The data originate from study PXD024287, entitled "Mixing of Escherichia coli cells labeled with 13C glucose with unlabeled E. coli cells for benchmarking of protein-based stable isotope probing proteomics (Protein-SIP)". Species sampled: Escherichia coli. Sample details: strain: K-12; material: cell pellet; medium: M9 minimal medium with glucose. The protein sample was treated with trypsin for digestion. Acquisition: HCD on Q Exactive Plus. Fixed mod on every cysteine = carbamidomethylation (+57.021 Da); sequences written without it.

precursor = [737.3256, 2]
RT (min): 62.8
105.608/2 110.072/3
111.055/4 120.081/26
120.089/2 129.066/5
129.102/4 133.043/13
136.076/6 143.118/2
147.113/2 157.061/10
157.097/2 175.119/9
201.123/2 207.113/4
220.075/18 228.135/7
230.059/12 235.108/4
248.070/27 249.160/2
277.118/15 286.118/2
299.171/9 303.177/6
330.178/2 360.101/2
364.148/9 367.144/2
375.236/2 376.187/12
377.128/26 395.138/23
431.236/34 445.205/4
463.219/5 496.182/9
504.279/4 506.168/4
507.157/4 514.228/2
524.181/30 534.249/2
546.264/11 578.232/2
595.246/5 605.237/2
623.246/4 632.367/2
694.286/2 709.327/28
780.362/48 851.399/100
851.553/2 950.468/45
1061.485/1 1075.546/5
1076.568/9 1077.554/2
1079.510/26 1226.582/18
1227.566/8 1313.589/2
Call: CSFEVAAYDQGAR
Match probability: 99%
PTMs: only the fixed ones
Mass error: +0.8 ppm
Backbone bonds with an ion: 10 of 12
Protein: Ornithine carbamoyltransferase (argI, Q8XCB8)
Residues the ladder does not order: C1-S2, G11-A12
Identified fragments:
105.608/2[n/a] 110.072/3[n/a]
111.055/4[n/a] 120.081/26[F immonium]
120.089/2[n/a] 129.066/5[internal GA]
129.102/4[n/a] 133.043/13[a1]
136.076/6[Y immonium] 143.118/2[n/a]
147.113/2[n/a] 157.061/10[n/a]
157.097/2[n/a] 175.119/9[y1]
201.123/2[n/a] 207.113/4[internal SF-CO]
220.075/18[a2] 228.135/7[n/a]
230.059/12[b2-H2O] 235.108/4[internal SF]
248.070/27[b2] 249.160/2[n/a]
277.118/15[internal FE] 286.118/2[n/a]
299.171/9[n/a] 303.177/6[y3]
330.178/2[n/a] 360.101/2[n/a]
364.148/9[internal SFE] 367.144/2[a3]
375.236/2[n/a] 376.187/12[internal FEV]
377.128/26[b3-H2O] 395.138/23[b3]
431.236/34[y4] 445.205/4[n/a]
463.219/5[internal SFEV] 496.182/9[a4]
504.279/4[n/a] 506.168/4[b4-H2O]
507.157/4[n/a] 514.228/2[n/a]
524.181/30[b4] 534.249/2[n/a]
546.264/11[y5] 578.232/2[n/a]
595.246/5[n/a] 605.237/2[b5-H2O]
623.246/4[b5] 632.367/2[n/a]
694.286/2[b6] 709.327/28[y6]
780.362/48[y7] 851.399/100[y8]
851.553/2[n/a] 950.468/45[y9]
1061.485/1[n/a] 1075.546/5[n/a]
1076.568/9[n/a] 1077.554/2[n/a]
1079.510/26[y10] 1226.582/18[y11]
1227.566/8[n/a] 1313.589/2[n/a]